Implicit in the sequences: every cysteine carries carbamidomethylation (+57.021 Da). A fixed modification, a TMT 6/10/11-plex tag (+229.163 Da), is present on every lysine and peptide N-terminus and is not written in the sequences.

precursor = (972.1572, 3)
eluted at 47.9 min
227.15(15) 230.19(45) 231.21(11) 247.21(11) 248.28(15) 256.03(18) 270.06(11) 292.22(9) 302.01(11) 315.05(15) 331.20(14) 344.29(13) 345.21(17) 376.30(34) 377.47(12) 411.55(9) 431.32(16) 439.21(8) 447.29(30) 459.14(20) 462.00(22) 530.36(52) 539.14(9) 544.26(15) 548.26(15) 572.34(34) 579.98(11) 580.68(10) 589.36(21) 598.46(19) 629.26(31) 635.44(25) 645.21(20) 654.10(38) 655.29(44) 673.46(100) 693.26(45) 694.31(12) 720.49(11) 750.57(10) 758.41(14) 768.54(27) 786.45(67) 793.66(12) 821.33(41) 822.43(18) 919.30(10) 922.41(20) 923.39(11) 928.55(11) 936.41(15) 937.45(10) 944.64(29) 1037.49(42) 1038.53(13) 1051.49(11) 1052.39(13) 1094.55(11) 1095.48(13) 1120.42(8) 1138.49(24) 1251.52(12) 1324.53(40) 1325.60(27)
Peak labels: 376.30 [y1] | 447.29 [y2] | 548.26 [y3] | 635.44 [y4] | 936.41 [y7] | 1051.49 [y8] | 1138.49 [y9] | 1251.52 [y10] | 344.29 [b1] | 693.26 [b4] | 821.33 [b5] | 922.41 [b6] | 1037.49 [b7] | 1094.55 [b8] | 1324.53 [b10] | 1120.42 [y9-H2O] | 530.36 [b3 or y3-H2O] | 377.47 [y1 isotope] | 694.31 [b4 isotope] | 822.43 [b5 isotope] | 923.39 [b6 isotope] | 937.45 [y7 isotope] | 1038.53 [b7 isotope] | 1325.60 [b10 isotope]
Candidates:
1. NGEYQTDGTEILLLSDGEDSTAK (99%)
Formula: C118[13C]8H202N28[15N]2O48
Precursor error: +0.0 ppm
Matched intensity: 39%
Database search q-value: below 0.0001
Residues whose order the peaks leave open: G2-Y4, T9-E10, G17-D19

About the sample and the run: Taxonomy: Mus musculus. Mice were treated with chemotherapy (doxorubicin, cyclophosphamide and paclitaxel) to relate intestinal inflammation, gut microbiome changes and cognitive changes. Proteins were quantified in one TMT multiplex combining treated and control samples, split into basic-pH super-fractions. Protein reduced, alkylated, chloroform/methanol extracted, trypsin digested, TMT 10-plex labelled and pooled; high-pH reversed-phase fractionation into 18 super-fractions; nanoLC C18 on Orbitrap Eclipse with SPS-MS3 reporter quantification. Enzymatic digestion was performed using trypsin. Measured on Orbitrap Eclipse. Fragment m/z values are accurate only to about 0.5.